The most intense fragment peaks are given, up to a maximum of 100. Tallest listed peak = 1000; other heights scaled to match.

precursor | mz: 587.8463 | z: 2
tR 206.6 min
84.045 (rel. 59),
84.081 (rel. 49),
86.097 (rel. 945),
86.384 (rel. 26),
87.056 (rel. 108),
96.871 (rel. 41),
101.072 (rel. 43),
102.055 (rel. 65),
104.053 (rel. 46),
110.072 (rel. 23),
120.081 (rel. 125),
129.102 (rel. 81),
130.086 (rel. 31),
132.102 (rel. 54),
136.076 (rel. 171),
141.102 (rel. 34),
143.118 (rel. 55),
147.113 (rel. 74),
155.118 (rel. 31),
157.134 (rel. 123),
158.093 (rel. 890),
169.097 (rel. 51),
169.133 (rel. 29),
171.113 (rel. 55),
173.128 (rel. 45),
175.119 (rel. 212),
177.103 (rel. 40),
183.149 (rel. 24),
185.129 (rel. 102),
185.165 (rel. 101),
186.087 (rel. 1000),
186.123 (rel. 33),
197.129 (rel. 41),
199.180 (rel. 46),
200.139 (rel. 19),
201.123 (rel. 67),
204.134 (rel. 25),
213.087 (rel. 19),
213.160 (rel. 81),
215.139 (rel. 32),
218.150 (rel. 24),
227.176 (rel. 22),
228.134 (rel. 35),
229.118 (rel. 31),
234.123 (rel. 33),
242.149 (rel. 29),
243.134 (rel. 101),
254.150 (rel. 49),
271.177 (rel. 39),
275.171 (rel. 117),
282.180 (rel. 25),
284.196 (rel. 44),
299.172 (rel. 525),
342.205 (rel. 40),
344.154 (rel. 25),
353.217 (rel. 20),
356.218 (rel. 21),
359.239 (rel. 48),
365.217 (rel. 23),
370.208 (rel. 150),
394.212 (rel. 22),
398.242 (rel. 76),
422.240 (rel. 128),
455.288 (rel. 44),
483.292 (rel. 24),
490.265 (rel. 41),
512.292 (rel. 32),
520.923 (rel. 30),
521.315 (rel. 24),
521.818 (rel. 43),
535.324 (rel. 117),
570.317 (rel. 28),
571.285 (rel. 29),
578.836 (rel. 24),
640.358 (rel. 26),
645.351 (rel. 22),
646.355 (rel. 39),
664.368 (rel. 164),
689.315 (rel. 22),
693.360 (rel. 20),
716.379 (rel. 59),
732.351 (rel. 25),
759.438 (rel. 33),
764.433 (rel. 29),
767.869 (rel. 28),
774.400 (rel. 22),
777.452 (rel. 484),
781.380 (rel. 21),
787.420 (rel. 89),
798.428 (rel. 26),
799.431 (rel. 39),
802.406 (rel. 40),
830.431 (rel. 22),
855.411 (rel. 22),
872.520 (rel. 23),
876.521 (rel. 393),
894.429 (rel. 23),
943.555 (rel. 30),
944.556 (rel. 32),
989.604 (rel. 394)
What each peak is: y1 147.113 | y2 218.150 | y3 275.171 | y4 422.240 | y5 535.324 | y6 664.368 | y7 777.452 | y8 876.521 | y9 989.604 | b2 186.087 | b3 299.172 | b4 398.242 | y1-H2O 129.102 | y1-NH3 130.086 | y2-H2O 200.139 | y2-NH3 201.123 | y6-H2O 646.355 | y7-H2O 759.438 | y10-H2O++ 521.818 | a1 87.056 | a2 158.093 | a3 271.177 | prec-H2O++ 578.836 | AL-CO internal 157.134 | AL internal 185.129 | LV-CO internal 185.165 | LV internal 213.160 | LE-CO internal 215.139 | LE internal 243.134 | ALV internal 284.196 | VLE internal 342.205 | LEL internal 356.218 | LVLE internal 455.288 | immonium E-H2O 84.045 | immonium K-NH3 84.081 | immonium L/I 86.097 | immonium E 102.055 | immonium F 120.081
Assignment: (+57.02)-GALVLELFGAK
Assignment confidence: 70%
Measured neutral mass: 1173.678 Da

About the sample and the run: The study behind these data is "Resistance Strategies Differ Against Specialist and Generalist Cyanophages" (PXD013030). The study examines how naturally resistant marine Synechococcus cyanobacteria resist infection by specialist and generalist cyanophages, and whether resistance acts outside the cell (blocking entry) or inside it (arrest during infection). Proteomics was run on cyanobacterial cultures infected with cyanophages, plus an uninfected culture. Sample conditions: organism: Synechococcus; treatment: cyanophage infection. The enzyme used for digestion was trypsin. MS2 spectra: HCD, acquired on Q Exactive.